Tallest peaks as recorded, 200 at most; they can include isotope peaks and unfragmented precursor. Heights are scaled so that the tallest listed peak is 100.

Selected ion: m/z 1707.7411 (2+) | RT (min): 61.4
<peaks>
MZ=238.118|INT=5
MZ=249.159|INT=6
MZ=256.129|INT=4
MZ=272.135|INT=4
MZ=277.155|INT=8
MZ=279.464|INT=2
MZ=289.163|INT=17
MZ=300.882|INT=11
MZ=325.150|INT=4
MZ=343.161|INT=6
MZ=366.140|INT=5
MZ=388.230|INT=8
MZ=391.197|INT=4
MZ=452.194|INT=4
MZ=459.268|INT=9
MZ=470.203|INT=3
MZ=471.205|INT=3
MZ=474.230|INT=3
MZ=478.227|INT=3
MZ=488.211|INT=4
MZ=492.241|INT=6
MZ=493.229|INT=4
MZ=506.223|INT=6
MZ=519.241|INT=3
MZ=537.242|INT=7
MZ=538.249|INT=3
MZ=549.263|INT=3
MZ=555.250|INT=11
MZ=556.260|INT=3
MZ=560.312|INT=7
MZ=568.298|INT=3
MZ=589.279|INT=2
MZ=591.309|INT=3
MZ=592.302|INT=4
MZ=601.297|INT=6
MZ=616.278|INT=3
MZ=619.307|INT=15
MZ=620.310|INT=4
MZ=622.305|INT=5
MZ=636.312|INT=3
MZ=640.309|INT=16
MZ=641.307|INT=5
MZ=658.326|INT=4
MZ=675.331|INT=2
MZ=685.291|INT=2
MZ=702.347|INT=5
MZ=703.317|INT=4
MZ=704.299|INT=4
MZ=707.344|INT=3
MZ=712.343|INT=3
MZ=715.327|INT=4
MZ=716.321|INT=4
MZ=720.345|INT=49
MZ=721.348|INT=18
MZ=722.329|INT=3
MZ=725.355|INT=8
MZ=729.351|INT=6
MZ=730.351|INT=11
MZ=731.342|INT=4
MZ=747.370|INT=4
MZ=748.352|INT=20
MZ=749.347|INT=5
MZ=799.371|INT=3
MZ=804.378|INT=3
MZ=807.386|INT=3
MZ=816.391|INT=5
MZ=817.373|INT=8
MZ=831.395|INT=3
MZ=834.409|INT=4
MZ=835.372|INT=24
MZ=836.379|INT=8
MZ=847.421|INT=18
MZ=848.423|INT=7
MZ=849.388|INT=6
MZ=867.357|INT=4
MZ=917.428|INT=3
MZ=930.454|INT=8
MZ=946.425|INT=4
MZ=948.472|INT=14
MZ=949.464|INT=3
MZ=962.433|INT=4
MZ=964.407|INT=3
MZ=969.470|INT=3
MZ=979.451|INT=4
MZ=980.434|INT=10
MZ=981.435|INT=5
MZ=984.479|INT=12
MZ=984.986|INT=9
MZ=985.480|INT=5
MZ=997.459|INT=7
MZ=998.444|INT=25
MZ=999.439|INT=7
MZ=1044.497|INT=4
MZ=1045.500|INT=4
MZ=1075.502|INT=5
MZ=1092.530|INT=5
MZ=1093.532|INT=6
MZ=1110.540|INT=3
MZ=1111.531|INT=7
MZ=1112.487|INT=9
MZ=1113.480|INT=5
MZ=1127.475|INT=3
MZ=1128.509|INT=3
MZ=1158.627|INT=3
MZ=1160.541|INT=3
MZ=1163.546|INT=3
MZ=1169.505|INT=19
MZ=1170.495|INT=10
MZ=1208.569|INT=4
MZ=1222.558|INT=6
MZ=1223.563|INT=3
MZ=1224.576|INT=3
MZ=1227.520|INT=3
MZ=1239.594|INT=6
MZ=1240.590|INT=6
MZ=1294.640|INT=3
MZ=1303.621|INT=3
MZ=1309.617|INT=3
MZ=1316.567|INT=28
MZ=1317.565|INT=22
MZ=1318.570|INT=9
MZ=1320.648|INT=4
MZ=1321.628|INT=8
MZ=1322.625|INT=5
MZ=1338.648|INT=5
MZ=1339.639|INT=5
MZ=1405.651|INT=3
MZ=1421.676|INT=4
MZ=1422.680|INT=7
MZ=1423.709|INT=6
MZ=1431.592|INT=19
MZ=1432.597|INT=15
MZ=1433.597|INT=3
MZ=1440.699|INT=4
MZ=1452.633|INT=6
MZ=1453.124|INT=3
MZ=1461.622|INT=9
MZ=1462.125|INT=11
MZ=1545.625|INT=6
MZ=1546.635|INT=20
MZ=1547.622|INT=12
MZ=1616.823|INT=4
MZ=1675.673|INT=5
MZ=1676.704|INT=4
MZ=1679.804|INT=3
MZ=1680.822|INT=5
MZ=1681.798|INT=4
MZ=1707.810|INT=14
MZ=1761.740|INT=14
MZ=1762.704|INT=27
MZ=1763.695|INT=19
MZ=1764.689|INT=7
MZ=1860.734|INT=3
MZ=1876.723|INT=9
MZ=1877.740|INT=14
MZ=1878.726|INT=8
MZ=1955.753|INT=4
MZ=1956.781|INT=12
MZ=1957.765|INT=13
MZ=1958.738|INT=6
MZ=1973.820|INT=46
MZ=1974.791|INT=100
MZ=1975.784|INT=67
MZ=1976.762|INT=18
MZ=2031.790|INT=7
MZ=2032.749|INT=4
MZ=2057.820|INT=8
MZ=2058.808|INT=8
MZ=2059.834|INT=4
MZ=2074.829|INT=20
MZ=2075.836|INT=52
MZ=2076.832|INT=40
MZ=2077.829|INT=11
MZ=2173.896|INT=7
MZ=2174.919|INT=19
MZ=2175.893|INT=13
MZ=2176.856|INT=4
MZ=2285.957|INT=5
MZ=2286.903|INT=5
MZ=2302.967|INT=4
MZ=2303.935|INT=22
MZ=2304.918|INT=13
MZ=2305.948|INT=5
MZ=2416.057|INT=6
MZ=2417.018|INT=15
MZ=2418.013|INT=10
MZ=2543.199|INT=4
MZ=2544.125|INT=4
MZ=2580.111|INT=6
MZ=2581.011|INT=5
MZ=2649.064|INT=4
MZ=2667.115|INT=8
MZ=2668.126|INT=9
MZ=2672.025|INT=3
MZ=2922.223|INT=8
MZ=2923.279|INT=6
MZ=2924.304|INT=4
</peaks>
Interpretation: IYNTPSASYLEVTPDSEN[+0.9840]DFGNYNC[+58.0055]TAVNR with an M+1 precursor (very likely)
Assignments:
| m/z | ion |
|---|---|
| 238.118 | PSA-H2O internal |
| 249.159 | a2 |
| 256.129 | PSA internal |
| 272.135 | y2-NH3 |
| 277.155 | b2 |
| 289.163 | y2 |
| 343.161 | PSAS internal |
| 388.230 | y3 |
| 391.197 | b3 |
| 459.268 | y4 |
| 474.230 | b4-H2O |
| 492.241 | b4 |
| 493.229 | SYLE internal |
| 506.223 | PSASY internal |
| 560.312 | y5 |
| 619.307 | PSASYL internal |
| 620.310 | PSASYL internal isotope |
| 658.326 | b6-H2O |
| 703.317 | y6-H2O |
| 704.299 | y6-NH3 |
| 729.351 | b7-H2O |
| 730.351 | b7-NH3 |
| 747.370 | b7 |
| 816.391 | b8-H2O |
| 817.373 | b8-NH3 |
| 834.409 | b8 |
| 835.372 | y7 |
| 836.379 | y7 isotope |
| 969.470 | a9 |
| 979.451 | b9-H2O |
| 980.434 | b9-NH3 |
| 981.435 | b9-NH3 isotope |
| 997.459 | b9 |
| 998.444 | y8 |
| 999.439 | y8 isotope |
| 1092.530 | b10-H2O |
| 1093.532 | b10-NH3 |
| 1110.540 | b10 |
| 1112.487 | y9 |
| 1113.480 | y9 isotope |
| 1169.505 | y10 |
| 1222.558 | b11-NH3 |
| 1223.563 | b11-NH3 isotope |
| 1224.576 | b11-NH3 2nd isotope |
| 1239.594 | b11 |
| 1240.590 | b11 isotope |
| 1316.567 | y11 |
| 1317.565 | y11 isotope |
| 1318.570 | y11 2nd isotope |
| 1320.648 | b12-H2O |
| 1321.628 | b12-NH3 |
| 1322.625 | b12-NH3 isotope |
| 1338.648 | b12 |
| 1421.676 | b13-H2O |
| 1422.680 | b13-NH3 |
| 1431.592 | y12 |
| 1432.597 | y12 isotope |
| 1433.597 | y12 2nd isotope |
| 1452.633 | y26-H2O++ |
| 1453.124 | y26-H2O++ isotope |
| 1461.622 | y26++ |
| 1462.125 | y26++ isotope |
| 1546.635 | y13 |
| 1675.673 | y14 |
| 1762.704 | y15 |
| 1763.695 | y15 isotope |
| 1764.689 | y15 2nd isotope |
| 1860.734 | y16-NH3 |
| 1877.740 | y16 |
| 1956.781 | y17-H2O |
| 1974.791 | y17 |
| 1975.784 | y17 isotope |
| 2057.820 | y18-H2O |
| 2058.808 | y18-H2O isotope |
| 2075.836 | y18 |
| 2076.832 | y18 isotope |
| 2077.829 | y18 2nd isotope |
| 2174.919 | y19 |
| 2285.957 | y20-H2O |
| 2286.903 | y20-NH3 |
| 2303.935 | y20 |
| 2416.057 | b22 |
| 2417.018 | y21 |
| 2418.013 | y21 isotope |
| 2580.111 | y22 |
| 2649.064 | y23-H2O |
| 2667.115 | y23 |
| 2668.126 | y23 isotope |
| 2922.223 | y26 |

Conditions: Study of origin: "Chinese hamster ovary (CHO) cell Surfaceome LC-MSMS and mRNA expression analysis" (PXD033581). Material from Cricetulus griseus was analysed. The study characterises the cell surface proteome (surfaceome) of Chinese hamster ovary (CHO) production cells by cell surface capture of N-glycoproteins, combined with mRNA expression data, to find growth and survival signaling receptors and ligands. It is a descriptive inventory without experimental groups. Recorded for this sample: strain: CHO cells; material: cells; extract: cell surface capture N-glycopeptides (biotin hydrazide, streptavidin, PNGaseF release). The digestion used trypsin. Mass spectrometer: Q Exactive HF-X.